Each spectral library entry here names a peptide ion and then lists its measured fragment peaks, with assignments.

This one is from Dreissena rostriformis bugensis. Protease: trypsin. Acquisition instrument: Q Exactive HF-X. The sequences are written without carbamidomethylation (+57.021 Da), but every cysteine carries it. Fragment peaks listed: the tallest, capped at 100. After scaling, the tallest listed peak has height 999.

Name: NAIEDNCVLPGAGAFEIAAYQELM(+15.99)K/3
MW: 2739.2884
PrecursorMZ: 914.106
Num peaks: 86
102.055 160 imm E
110.071 304
113.543 126
120.081 999 imm F
129.065 171
129.102 444 y1-H2O
130.086 246 y1-NH3
136.076 957 imm Y
147.113 360 y1
153.650 116
157.133 235
159.092 305
169.134 138
171.112 161
175.119 250
179.324 127
185.128 264
186.088 277 b2
193.317 136
197.128 259
200.138 115
201.124 240
210.026 179
211.143 174
215.139 231
219.112 165
226.117 265 int PGA
249.160 344
276.135 138 y2-H2O
277.118 197 y2-NH3
277.154 242
283.141 334 int PGAG
294.149 288 y2
299.173 307 b3
300.165 123
312.155 303
318.177 171
319.230 123
326.182 163
354.175 436 int PGAGA
407.227 122 y3
410.970 120
411.043 202
470.201 267
536.277 205 y4
612.280 224
621.794 157
630.286 415
631.300 235
664.332 319 y5
718.302 141
743.373 370
763.384 400
811.428 469
814.407 206
825.392 148
827.391 469 y6
834.433 164 y7-CH4SO
850.410 157
856.910 184
857.435 241
888.424 229
898.427 476 y7
899.411 271
900.430 168
905.459 569
906.477 195
921.456 174
969.465 540 y8
987.442 173
1001.479 196
1012.444 373 b9-NH3
1018.537 275
1020.514 191
1029.475 287 b9
1082.542 248 y9
1098.542 207
1183.585 198
1192.591 177
1208.608 376
1210.602 183
1211.604 216 y10
1213.548 174
1237.580 232
1294.643 225
2526.186 193
Estimated confidence: 99%

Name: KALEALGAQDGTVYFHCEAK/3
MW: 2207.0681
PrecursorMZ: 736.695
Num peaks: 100
101.071 128 imm Q
110.071 178 imm H
120.081 93 imm F
129.102 626 y1-H2O
130.086 81 y1-NH3
133.043 61 imm C(cam)
136.076 340 imm Y
147.113 192 y1
155.118 53
171.113 95
173.129 62
175.119 181
182.128 55 b2-H2O
183.113 76 b2-NH3
185.129 62
187.145 58
197.129 121
199.108 106
200.104 63
200.140 74 b2
201.124 124 y2-NH3
202.083 92
210.026 158
214.155 70
215.140 74
218.151 136 y2
228.136 65
233.093 90
242.151 90 int ALG
243.135 73
244.166 74
252.136 108
258.146 54 int GTV
261.089 52
270.146 106
272.173 118
274.187 220
278.115 154
296.198 53 b3-NH3
298.099 67
313.188 61 int ALGA
314.173 115 int ALE
315.168 81
329.184 55 y3-H2O
331.127 53
383.195 61
385.211 61 int ALEA
410.652 69
410.708 60
414.275 96
440.259 53
460.239 92
472.226 105
477.713 68 y7++
507.223 229 y4
513.307 107 b5
530.228 61
571.296 101
598.826 116
599.320 59
606.306 56
626.354 999
630.340 85
644.281 286 y5
668.330 60
683.411 144 b7
715.380 63
725.422 149
727.335 56
739.356 66
754.447 100 b8
781.370 73
791.346 258 y6
792.359 133
796.457 225
798.388 78
808.318 54
872.443 120
873.433 85
884.400 53
896.404 57
927.497 224
954.412 363 y7
972.498 95
973.484 124
998.536 239
1013.498 101
1045.575 139
1053.503 118 y8
1099.587 83
1111.572 57
1137.595 79 b12-H2O
1138.613 59
1155.599 59 b12
1159.568 83
1196.642 152
1211.562 120 y10
1223.493 89
1326.575 80 y11
1328.599 53
Estimated confidence: 99%

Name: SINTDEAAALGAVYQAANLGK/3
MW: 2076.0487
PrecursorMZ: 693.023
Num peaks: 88
101.071 129 imm Q
102.055 78 imm E
110.071 47
120.081 550
129.102 195 y1-H2O
136.076 499 imm Y
143.118 97
147.113 143 y1
155.118 93
157.133 104
159.091 66
171.112 96
173.092 167
173.129 846 a2
175.119 94
181.098 68
185.128 138
187.144 61
197.129 102
199.179 78
201.087 425
201.123 278 b2
203.121 73
204.134 253 y2
210.025 211
213.088 70
213.160 88
214.861 95
215.138 59
216.098 128
217.083 75
228.134 166 int GAV
242.150 167 int ALG
257.124 62 int AAN
258.109 69
261.160 67
274.187 147
284.124 635
292.129 156
302.134 446
315.166 82 b3
317.217 80 y3
337.187 67
339.167 89
348.147 63
355.199 131
363.166 102 int YQA
374.144 65
383.192 143
409.038 56
409.738 69
423.259 72
431.262 159 y4
481.241 68
492.264 124
502.297 201 y5
518.264 74
522.253 66
538.277 61
560.269 117
573.341 422 y6
661.325 86
664.361 140
673.274 95
683.377 87
684.364 201 y7-NH3
699.334 61
701.391 169 y7
723.321 77
784.350 133 b8-H2O
799.442 68
803.456 88
809.409 85
837.401 78
855.375 88 b9-H2O
856.366 97 b9-NH3
864.457 539 y8
873.396 132 b9
885.477 104
893.451 78
912.465 71
917.394 82
963.522 134 y9
964.511 73
982.525 354
983.524 999
1034.550 74 y10
1091.578 225 y11
Estimated confidence: 99%

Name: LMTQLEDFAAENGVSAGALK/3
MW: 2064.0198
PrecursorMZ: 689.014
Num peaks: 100
102.055 233 imm E
110.071 123
120.081 760 imm F
129.066 68
129.102 382 y1-H2O
130.086 138 y1-NH3
136.076 225
143.082 63
143.118 581
147.077 67
147.113 307 y1
169.133 232
171.113 251
172.072 83
173.092 76
173.128 129
175.120 66
187.108 66
197.129 107
199.108 136
199.181 180
201.087 103
201.123 85
215.139 80
216.098 74 int SAG
217.136 196 a2
221.129 92
226.119 83
227.102 271
228.135 85
230.115 122
242.151 61 int GAL
245.132 132 b2
255.109 196
260.197 132 y2
262.140 148
271.142 60 int NGV
273.120 198
287.136 91 int SAGA
297.157 89
301.518 101
326.178 99
327.166 154
331.234 121 y3
337.150 117
340.189 95
354.178 107
355.163 78
358.160 77 int LED
388.257 208 y4
400.220 64 y9-NH3++
408.190 72
409.207 278
409.266 66
409.342 96
412.178 64
443.226 72
455.210 316
456.229 74 b4-H2O
459.293 184 y5
497.272 96
524.282 92
525.266 92
546.326 555 y6
565.302 211
594.307 95
617.330 72
645.391 82 y7
650.843 218
664.368 181
700.350 76
702.413 281 y8
715.370 96
716.341 67
735.408 214
736.378 73
745.879 71
763.897 999
792.397 156
799.430 98 y9-NH3
813.420 169
816.465 234 y9
817.452 165
831.397 148 b7
863.428 125
872.459 187
928.475 133 y10-NH3
945.502 128 y10
959.491 370
962.490 174
978.470 88 b8
1000.590 72
1016.529 148 y11
1019.516 112
1072.574 161
1118.574 154
1187.600 190
1265.643 70
1300.687 157
1526.781 282
Estimated confidence: 99%

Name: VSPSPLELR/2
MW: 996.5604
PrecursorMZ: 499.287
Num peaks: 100
101.071 32
102.055 43 imm E
104.053 65
110.072 140
115.087 33
116.071 27
120.081 230
129.066 39
129.102 306
130.050 28
130.086 46
133.043 26
133.061 29
136.076 299
141.102 33
143.082 60
143.118 45
147.113 81
155.081 49
157.097 377 int SP-CO
157.133 67
158.092 46 y1-NH3
159.077 27
159.113 300 a2
167.081 52 int SP-H2O
169.133 44
171.076 72
173.128 39
175.072 70
175.119 355 y1
181.097 28
183.150 94 int PL-CO
185.092 401 int SP
187.108 245 b2
187.144 37
188.103 104
195.076 34
198.088 26
201.123 46
211.144 53 int PL
215.139 38
216.098 55
221.128 52
223.108 64
226.119 108
226.156 27
227.102 33
231.113 42
233.091 35
254.114 27
278.114 36
281.161 29
284.171 28
288.203 207 y2
289.132 48
292.138 38
306.159 38
314.195 476 y5++
320.136 62
340.188 55 int PLE
348.707 33 y6-H2O++
357.158 41
357.711 54 y6++
405.229 127
406.237 159 y7++
408.228 33
414.268 44
417.245 126 y3
458.270 212
467.708 34
470.285 98
514.299 217
515.326 54
520.254 153
522.262 45
530.330 155 y4
599.834 34
610.352 37 y5-NH3
627.382 999 y5
635.281 179
642.392 39
650.327 40
654.325 81
678.398 74
680.324 26
714.414 410 y6
720.369 28
724.399 63
741.499 27
764.444 35
782.349 185
794.443 38 y7-NH3
811.467 583 y7
813.384 64
827.465 39
842.499 44
870.539 28
893.377 40
898.501 62 y8
939.562 125
Estimated confidence: 99%